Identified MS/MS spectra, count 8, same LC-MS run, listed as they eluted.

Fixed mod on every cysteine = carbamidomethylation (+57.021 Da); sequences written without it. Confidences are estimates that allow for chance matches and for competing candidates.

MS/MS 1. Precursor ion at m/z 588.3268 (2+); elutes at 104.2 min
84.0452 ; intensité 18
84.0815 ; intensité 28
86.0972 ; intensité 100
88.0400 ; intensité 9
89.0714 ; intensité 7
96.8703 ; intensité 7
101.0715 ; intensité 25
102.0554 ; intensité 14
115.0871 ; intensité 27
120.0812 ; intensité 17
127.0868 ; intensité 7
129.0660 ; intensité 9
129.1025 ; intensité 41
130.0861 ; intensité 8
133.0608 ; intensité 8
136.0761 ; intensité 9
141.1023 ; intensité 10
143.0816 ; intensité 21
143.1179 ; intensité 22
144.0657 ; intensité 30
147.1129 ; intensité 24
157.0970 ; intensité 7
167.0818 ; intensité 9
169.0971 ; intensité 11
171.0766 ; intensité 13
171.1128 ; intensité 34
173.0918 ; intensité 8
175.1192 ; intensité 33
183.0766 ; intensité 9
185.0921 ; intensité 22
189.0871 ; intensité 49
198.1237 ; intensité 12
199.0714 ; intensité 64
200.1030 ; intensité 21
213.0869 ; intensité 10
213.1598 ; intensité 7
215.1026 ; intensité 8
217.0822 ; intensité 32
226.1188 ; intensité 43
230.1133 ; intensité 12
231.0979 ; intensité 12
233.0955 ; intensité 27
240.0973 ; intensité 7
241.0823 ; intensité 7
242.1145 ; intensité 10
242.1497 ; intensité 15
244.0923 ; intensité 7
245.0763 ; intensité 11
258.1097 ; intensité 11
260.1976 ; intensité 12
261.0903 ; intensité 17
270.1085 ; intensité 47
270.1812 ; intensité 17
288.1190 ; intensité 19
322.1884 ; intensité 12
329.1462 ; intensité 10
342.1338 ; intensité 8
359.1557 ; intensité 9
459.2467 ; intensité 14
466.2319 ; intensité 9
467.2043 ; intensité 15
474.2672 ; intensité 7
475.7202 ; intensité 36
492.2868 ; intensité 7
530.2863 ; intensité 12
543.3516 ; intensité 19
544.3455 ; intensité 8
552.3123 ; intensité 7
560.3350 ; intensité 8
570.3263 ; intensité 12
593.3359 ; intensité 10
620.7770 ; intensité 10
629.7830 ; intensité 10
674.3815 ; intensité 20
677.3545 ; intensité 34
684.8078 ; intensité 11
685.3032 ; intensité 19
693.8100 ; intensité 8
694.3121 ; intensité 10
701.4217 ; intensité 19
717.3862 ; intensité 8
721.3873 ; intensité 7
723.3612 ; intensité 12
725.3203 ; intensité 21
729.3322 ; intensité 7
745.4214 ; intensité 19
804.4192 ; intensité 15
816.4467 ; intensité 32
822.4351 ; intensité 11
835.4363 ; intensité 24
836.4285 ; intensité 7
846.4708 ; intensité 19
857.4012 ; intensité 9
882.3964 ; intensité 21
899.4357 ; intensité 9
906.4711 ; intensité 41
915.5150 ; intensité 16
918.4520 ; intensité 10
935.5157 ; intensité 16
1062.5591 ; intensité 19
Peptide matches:
* LGVANQTTMLK (0.98)
Mods: none | Elemental formula: C50H90N14O16S | Bonds covered: 9 of 10 | Residues whose order the peaks leave open: T8-M9
Assigned peaks: 84.05: imm(Q-NH3), 84.08: imm(K-NH3), 86.10: imm(L/I), 101.07: imm(Q), 129.10: y1-H2O, 130.09: y1-NH3, 143.12: a2, 147.11: y1, 171.11: b2, 260.20: y2, 270.18: b3, 474.27: y4-H2O, 492.29: y4, 593.34: y5, 721.39: y6, 835.44: y7, 899.44: b9-NH3, 906.47: y8, 1062.56: y10
Probable co-eluting peptide: AASTTASLLEGR (2+, m/z 588.81): 143.08: b2, 175.12: y1, 230.11: b3, 674.38: y6, 745.42: y7, 816.45: b9, 846.47: y8

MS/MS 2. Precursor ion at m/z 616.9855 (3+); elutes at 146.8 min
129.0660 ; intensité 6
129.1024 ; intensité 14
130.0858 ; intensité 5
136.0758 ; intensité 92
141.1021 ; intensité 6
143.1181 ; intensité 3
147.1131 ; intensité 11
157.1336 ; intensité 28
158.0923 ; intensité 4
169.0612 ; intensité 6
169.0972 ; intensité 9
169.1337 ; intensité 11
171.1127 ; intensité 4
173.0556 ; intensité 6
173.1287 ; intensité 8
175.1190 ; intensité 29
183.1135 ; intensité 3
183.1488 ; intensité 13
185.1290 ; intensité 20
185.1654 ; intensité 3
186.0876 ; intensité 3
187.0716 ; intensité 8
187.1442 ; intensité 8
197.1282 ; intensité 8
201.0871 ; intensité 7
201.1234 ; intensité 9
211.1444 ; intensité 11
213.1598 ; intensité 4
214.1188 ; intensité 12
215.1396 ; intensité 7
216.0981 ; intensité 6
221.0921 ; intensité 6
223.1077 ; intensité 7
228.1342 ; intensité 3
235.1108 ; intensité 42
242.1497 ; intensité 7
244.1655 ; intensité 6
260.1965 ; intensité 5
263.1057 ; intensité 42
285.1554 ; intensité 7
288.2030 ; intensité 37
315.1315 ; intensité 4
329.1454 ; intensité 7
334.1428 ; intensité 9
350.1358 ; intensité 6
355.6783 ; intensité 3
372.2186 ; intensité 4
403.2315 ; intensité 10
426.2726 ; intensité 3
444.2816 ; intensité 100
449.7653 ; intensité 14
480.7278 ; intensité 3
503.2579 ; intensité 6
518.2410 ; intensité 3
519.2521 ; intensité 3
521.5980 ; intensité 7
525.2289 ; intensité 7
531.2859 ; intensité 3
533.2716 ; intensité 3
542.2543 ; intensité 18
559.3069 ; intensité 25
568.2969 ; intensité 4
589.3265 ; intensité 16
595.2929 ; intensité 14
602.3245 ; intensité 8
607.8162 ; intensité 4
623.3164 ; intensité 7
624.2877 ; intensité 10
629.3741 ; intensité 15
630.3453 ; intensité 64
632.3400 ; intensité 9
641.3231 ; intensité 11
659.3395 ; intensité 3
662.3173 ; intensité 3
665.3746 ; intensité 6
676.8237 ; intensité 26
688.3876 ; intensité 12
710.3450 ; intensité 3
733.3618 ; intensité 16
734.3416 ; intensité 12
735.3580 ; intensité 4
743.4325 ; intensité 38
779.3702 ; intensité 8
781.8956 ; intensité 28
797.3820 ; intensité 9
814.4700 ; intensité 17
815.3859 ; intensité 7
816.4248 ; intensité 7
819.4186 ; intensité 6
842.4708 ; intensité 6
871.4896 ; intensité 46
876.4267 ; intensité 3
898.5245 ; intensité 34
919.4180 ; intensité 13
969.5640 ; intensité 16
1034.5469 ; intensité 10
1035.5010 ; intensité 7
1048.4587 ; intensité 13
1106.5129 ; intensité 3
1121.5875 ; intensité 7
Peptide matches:
* VNAEQVSSYGALADPSLK (0.99)
Mods: none | Elemental formula: C80H129N21O29 | Bonds covered: 14 of 17 | Residues whose order the peaks leave open: V1-N2, E4-Q5, P15-S16
Assigned peaks: 129.07: GA internal, 129.10: y1-H2O, 130.09: y1-NH3, 136.08: imm(Y), 147.11: y1, 157.13: AL-CO internal, 158.09: NA-CO internal, 173.13: SL-CO internal, 183.11: SL-H2O internal, 185.13: AL internal, 186.09: NA internal, 187.07: AD internal, 201.09: AE internal, 201.12: SL internal, 214.12: b2, 221.09: YG internal, 228.13: QV internal, 242.15: GAL internal, 260.20: y2, 285.16: b3, 315.13: NAE internal, 329.15: AEQ internal, 372.22: y7(2+), 426.27: y4-H2O, 444.28: y4, 525.23: b5-NH3, 542.25: b5, 559.31: y5, 623.32: b6-H2O, 630.35: y6, 641.32: b6, 710.35: b7-H2O, 743.43: y7, 797.38: b8-H2O, 814.47: y8, 815.39: b8, 871.49: y9, 1034.55: y10, 1106.51: b11, 1121.59: y11

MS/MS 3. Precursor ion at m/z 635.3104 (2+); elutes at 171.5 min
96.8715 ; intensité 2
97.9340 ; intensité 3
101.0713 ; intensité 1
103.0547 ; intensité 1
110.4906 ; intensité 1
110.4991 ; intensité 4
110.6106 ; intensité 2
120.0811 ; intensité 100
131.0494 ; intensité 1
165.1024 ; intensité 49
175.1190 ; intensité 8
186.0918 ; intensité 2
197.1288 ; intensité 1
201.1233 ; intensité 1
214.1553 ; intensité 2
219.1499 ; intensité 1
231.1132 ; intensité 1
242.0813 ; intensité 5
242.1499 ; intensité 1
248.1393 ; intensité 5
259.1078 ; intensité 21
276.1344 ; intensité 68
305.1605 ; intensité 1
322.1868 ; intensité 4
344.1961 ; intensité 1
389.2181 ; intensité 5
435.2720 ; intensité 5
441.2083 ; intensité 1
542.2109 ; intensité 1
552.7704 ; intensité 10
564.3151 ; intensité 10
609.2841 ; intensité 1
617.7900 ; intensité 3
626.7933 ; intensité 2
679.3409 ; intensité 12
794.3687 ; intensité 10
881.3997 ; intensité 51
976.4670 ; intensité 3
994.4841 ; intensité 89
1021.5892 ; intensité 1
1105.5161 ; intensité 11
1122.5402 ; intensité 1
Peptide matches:
* FQLSDDELFR (0.99)
Mods: none | Elemental formula: C57H84N14O19 | Bonds covered: 9 of 9 | Residues whose order the peaks leave open: none
Assigned peaks: 101.07: imm(Q), 120.08: imm(F), 175.12: y1, 201.12: LS internal, 214.16: QL-CO internal, 242.15: QL internal, 248.14: a2, 259.11: b2-NH3, 276.13: b2, 305.16: y2-NH3, 322.19: y2, 389.22: b3, 435.27: y3, 441.21: y7(2+), 552.77: y9-H2O(2+), 564.32: y4, 626.79: prec-NH3(2+), 679.34: y5, 794.37: y6, 881.40: y7, 976.47: y8-H2O, 994.48: y8, 1105.52: y9-NH3, 1122.54: y9

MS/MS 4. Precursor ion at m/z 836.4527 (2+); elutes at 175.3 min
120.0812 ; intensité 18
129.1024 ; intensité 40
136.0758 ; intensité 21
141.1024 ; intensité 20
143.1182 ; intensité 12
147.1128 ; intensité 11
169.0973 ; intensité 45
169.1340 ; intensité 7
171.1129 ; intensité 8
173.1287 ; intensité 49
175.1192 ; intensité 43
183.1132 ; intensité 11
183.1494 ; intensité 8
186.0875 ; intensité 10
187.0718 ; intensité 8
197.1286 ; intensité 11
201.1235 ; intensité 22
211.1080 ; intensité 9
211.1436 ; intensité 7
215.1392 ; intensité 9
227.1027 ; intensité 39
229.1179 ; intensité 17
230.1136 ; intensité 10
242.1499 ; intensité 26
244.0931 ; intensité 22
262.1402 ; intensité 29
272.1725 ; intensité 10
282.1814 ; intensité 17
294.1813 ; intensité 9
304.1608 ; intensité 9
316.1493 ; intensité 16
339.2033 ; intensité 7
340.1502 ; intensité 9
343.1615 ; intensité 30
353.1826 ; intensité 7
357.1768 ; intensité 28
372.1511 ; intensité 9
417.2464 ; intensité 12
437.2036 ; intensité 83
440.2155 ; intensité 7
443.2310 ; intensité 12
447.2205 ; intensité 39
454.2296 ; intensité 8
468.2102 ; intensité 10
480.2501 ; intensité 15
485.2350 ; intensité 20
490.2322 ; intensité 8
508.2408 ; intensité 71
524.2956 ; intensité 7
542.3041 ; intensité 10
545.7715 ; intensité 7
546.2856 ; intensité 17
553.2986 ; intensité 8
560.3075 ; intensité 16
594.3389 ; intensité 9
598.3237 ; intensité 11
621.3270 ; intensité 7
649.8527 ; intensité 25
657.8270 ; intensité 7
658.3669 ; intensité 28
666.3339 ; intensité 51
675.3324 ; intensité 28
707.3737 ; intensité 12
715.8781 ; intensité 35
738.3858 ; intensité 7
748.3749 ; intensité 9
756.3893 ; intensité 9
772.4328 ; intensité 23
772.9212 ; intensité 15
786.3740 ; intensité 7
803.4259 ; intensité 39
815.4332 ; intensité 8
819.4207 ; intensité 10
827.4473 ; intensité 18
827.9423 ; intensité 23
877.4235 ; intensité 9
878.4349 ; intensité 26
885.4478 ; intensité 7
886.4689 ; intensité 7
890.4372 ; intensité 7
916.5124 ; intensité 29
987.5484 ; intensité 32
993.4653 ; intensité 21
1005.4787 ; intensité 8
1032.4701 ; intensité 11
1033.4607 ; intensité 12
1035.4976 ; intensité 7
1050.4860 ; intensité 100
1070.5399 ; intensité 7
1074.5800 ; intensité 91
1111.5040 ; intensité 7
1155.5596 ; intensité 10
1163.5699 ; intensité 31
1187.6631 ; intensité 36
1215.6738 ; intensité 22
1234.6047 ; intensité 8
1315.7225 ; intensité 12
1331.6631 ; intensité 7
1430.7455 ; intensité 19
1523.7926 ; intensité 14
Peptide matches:
* GAIDQLSALKEEIER (0.99)
Mods: none | Elemental formula: C71H122N20O26 | Bonds covered: 12 of 14 | Residues whose order the peaks leave open: G1-I3
Assigned peaks: 175.12: y1, 242.15: b3, 304.16: y2, 357.18: b4, 417.25: y3, 468.21: b5-NH3, 485.24: b5, 546.29: y4, 594.34: y10(2+), 598.32: b6, 649.85: y11-NH3(2+), 658.37: y11(2+), 675.33: y5, 715.88: y12(2+), 738.39: b8-H2O, 756.39: b8, 803.43: y6, 827.45: prec-H2O(2+), 827.94: prec-NH3(2+), 916.51: y7, 987.55: y8, 1074.58: y9, 1187.66: y10, 1315.72: y11, 1430.75: y12

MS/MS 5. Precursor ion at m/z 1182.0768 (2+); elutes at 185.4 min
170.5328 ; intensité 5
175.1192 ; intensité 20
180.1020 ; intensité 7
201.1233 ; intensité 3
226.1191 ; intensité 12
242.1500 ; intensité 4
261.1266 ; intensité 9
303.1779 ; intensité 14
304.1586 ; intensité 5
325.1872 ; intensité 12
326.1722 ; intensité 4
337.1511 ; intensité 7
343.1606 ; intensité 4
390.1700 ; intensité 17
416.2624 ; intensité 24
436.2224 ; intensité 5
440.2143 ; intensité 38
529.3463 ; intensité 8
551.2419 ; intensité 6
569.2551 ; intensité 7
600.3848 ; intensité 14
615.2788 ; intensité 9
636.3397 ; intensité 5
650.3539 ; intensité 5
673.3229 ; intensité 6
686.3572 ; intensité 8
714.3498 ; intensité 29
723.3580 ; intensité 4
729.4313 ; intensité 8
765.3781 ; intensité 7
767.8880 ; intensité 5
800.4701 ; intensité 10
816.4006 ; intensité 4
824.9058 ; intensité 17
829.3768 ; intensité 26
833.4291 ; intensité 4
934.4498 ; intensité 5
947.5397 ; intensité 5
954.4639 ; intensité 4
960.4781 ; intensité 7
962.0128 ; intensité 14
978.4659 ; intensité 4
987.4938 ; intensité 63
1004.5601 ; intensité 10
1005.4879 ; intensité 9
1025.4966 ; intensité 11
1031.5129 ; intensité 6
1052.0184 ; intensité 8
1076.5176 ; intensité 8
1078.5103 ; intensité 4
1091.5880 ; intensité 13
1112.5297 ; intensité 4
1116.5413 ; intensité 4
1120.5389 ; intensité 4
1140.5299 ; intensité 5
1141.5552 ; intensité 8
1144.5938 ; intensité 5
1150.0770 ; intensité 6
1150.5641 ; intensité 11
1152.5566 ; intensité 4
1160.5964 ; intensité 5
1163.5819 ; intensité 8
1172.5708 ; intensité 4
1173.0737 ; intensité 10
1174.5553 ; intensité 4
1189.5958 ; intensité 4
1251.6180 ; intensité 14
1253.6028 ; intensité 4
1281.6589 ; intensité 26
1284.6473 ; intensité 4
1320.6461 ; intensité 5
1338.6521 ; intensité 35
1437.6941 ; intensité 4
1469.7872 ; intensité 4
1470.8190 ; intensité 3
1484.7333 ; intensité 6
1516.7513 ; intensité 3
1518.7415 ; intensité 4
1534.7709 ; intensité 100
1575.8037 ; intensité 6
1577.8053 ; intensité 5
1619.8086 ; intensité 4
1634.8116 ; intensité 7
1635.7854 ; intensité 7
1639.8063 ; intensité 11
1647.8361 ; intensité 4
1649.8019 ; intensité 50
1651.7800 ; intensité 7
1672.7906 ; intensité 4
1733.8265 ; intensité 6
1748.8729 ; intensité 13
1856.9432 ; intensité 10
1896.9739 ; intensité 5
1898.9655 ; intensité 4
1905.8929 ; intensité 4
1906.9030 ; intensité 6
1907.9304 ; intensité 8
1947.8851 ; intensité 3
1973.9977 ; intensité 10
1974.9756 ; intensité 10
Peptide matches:
* LM[Oxidation]EPQVDPVSCSGFAEAIIQR (0.99)
Mods: oxidation on M2 | Elemental formula: C101H163N27O34S2 | Bonds covered: 17 of 20 | Residues whose order the peaks leave open: L1-M2, P4-Q5, P8-V9
Assigned peaks: 175.12: y1, 226.12: PQ internal, 242.15: IQ internal, 261.13: b2, 303.18: y2, 325.19: PQV internal, 326.17: b3-CH4SO, 343.16: QVD internal, 390.17: b3, 416.26: y3, 440.21: PQVD internal, 529.35: y4, 600.38: y5, 615.28: b5, 636.34: PQVDPV internal, 650.35: b6-CH4SO, 686.36: a6, 714.35: b6, 729.43: y6, 765.38: b7-CH4SO, 767.89: y14(2+), 800.47: y7, 816.40: y15-H2O(2+), 829.38: b7, 947.54: y8, 987.49: y18(2+), 1004.56: y9, 1025.50: b9, 1052.02: y19(2+), 1091.59: y10, 1112.53: b10, 1150.08: prec-CH4SO(2+), 1173.07: prec-H2O(2+), 1251.62: y11, 1320.65: y12-H2O, 1338.65: y12, 1516.75: y14-H2O, 1534.77: y14, 1649.80: y15, 1748.87: y16, 1947.89: b18, 1974.00: y18

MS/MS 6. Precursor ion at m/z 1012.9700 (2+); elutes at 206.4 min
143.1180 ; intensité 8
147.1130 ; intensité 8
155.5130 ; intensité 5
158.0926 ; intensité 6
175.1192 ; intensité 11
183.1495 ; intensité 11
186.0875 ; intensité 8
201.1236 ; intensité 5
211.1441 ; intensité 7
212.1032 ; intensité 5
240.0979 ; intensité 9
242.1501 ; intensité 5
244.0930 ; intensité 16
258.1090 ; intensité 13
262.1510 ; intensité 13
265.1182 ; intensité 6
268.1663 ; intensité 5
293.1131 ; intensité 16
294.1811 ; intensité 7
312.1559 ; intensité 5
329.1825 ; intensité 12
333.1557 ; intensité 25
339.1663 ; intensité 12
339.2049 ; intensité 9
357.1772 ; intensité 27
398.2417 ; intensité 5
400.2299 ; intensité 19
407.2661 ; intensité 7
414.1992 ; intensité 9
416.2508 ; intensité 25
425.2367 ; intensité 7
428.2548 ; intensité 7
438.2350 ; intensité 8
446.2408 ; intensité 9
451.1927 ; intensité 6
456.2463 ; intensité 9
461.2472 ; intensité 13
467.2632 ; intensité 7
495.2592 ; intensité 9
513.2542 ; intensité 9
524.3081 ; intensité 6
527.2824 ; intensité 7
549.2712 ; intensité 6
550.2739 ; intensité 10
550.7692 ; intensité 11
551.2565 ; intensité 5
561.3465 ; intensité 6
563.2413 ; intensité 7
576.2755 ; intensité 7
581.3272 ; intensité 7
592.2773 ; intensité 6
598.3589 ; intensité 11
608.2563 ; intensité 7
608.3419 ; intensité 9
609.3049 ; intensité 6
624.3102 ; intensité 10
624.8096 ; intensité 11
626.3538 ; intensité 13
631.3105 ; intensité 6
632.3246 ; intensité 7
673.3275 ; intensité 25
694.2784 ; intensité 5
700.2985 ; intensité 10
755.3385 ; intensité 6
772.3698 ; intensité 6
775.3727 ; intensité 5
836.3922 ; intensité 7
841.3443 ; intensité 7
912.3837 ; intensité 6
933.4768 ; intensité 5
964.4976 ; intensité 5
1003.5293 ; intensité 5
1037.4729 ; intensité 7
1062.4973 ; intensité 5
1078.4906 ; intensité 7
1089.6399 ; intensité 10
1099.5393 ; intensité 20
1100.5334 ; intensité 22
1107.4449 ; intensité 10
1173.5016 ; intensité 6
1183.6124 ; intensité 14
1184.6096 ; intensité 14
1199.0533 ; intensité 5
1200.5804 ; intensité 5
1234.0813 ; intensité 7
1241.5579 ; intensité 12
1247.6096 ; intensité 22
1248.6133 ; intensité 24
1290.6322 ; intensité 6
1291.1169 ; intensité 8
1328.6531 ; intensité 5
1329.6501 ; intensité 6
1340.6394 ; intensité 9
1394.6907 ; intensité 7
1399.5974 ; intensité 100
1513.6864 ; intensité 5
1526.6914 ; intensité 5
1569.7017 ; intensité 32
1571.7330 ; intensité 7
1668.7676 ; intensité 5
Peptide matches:
* GADLVGLPENFAFMGEDSR (0.99)
Mods: none | Elemental formula: C88H133N23O30S | Bonds covered: 11 of 18 | Residues whose order the peaks leave open: G1-D3, G6-L7, P8-E9, N10-F11, G15-D17
Assigned peaks: 158.09: y1-NH3, 175.12: y1, 244.09: b3, 262.15: y2, 268.17: GLP internal, 329.18: a4, 333.16: NFA internal, 339.17: b4-H2O, 357.18: b4, 438.24: b5-H2O, 456.25: b5, 495.26: b6-H2O, 563.24: y5, 598.36: a7, 608.34: b7-H2O, 626.35: b7, 694.28: y6, 700.30: y12(2+), 841.34: y7, 912.38: y8, 1173.50: y10, 1399.60: y12, 1569.70: y14, 1668.77: y15

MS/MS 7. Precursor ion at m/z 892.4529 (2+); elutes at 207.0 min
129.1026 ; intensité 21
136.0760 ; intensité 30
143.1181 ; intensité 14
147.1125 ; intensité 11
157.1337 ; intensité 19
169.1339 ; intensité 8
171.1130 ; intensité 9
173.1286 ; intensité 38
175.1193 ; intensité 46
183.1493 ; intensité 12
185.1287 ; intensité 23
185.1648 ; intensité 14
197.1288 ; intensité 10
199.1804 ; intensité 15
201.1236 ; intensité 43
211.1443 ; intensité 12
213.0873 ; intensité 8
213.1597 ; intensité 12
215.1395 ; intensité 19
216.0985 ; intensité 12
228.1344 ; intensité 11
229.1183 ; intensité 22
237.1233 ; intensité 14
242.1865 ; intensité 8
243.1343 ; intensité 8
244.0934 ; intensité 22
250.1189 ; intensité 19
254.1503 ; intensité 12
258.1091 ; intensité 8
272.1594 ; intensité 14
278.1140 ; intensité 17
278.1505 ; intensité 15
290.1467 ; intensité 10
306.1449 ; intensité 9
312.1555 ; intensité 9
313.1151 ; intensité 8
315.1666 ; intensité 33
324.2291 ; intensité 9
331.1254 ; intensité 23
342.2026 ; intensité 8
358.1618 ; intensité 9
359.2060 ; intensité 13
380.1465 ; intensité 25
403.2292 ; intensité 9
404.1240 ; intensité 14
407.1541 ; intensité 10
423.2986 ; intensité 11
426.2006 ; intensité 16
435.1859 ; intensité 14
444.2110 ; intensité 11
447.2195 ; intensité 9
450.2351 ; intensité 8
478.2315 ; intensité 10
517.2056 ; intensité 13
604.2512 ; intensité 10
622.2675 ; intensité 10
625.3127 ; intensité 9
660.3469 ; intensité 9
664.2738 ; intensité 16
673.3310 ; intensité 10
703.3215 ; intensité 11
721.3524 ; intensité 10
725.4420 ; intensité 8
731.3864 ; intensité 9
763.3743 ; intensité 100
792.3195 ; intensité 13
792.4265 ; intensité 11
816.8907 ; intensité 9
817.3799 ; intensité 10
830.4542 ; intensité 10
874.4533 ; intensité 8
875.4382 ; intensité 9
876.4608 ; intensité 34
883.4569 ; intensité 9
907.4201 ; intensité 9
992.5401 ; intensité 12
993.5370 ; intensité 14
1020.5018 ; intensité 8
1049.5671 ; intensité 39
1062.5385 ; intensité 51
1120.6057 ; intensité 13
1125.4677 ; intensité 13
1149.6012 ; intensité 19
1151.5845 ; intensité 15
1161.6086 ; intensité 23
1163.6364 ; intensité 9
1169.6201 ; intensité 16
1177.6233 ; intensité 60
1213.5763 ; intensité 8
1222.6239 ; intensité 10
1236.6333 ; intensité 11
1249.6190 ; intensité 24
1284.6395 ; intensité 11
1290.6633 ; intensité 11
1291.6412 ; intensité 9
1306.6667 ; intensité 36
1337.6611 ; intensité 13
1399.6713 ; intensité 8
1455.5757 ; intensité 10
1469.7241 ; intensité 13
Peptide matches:
* SINYEGAGTVEFLLDR (0.90)
Mods: none | Elemental formula: C79H122N20O27 | Bonds covered: 11 of 15 | Residues whose order the peaks leave open: S1-I2, T9-V10, E11-L13
Assigned peaks: 136.08: imm(Y), 173.13: a2, 175.12: y1, 201.12: b2, 258.11: EGA internal, 290.15: y2, 315.17: b3, 342.20: LLD internal, 403.23: y3, 407.15: NYE internal, 450.24: a4, 478.23: b4, 792.43: y6, 992.54: y8, 993.54: y8+i, 1049.57: y9, 1120.61: y10, 1177.62: y11, 1306.67: y12, 1469.72: y13
Probable co-eluting peptide: TYDLEVWLPGAEAYR (2+, m/z 891.94): 380.15: b3, 763.37: y7, 876.46: y8, 907.42: b7, 1020.50: b8, 1062.54: y9, 1161.61: y10

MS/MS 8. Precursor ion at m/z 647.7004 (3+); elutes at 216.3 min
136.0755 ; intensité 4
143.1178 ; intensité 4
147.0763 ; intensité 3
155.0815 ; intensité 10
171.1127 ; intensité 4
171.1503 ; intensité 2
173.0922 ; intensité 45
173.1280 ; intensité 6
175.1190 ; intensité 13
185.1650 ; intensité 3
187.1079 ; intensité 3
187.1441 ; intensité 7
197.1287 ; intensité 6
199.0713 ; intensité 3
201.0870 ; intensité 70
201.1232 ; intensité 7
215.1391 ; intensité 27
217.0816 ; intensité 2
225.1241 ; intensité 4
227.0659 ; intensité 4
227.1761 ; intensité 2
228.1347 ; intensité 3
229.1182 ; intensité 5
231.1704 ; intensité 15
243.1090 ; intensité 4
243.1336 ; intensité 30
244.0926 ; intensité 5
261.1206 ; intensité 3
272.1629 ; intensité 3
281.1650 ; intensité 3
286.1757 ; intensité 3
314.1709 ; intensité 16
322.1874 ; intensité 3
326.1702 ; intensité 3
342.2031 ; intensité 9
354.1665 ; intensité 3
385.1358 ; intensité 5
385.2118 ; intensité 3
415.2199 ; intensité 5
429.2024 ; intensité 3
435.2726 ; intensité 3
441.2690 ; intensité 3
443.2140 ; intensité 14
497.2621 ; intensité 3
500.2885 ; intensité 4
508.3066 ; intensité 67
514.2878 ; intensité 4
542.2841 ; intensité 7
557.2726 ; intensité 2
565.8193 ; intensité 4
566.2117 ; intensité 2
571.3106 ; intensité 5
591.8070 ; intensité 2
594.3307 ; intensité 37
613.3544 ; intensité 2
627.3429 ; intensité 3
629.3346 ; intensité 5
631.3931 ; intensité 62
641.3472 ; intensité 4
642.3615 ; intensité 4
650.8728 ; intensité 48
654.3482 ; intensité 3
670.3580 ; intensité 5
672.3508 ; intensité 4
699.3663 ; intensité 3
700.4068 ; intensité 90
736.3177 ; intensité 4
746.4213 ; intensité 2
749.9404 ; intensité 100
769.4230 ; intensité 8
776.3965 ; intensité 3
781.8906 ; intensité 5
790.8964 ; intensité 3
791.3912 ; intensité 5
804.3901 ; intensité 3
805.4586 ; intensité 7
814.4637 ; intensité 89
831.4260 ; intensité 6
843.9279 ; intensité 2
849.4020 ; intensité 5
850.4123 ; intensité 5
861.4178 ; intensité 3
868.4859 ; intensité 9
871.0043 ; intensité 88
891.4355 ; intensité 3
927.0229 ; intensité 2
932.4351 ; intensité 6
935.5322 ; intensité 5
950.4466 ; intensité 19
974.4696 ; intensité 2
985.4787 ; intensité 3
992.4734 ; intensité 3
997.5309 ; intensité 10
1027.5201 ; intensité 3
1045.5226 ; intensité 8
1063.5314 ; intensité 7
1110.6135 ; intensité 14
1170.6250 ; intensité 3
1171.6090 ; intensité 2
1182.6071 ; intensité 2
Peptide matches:
* AELEVVLGDIRDPLFVR (0.99)
Mods: none | Elemental formula: C88H145N23O26 | Bonds covered: 12 of 16 | Residues whose order the peaks leave open: I10-R11, P13-V16
Assigned peaks: 143.12: LG-CO internal, 171.11: LG internal, 173.09: a2, 175.12: y1, 201.09: b2, 201.12: EV-CO internal, 215.14: EL-CO internal, 225.12: EL-H2O internal, 229.12: EV internal, 243.13: EL internal, 286.18: a3, 314.17: b3, 326.17: DPL internal, 342.20: LEV internal, 385.21: VLGD internal, 415.22: a4, 441.27: LEVV internal, 443.21: b4, 508.31: y8(2+), 514.29: a5, 542.28: b5, 565.82: y9(2+), 594.33: y10(2+), 613.35: a6, 631.39: y5, 641.35: b6, 642.36: y11-NH3(2+), 650.87: y11(2+), 700.41: y12(2+), 746.42: y6, 749.94: y13(2+), 805.46: y14-H2O(2+), 814.46: y14(2+), 871.00: y15(2+), 935.53: y16(2+), 1170.63: y10-NH3

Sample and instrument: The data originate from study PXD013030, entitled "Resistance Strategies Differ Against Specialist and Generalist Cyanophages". The sample: organism: Synechococcus; treatment: cyanophage infection. Proteins were cut into peptides with trypsin. The mass spectrometer used was Q Exactive, with HCD as the fragmentation method.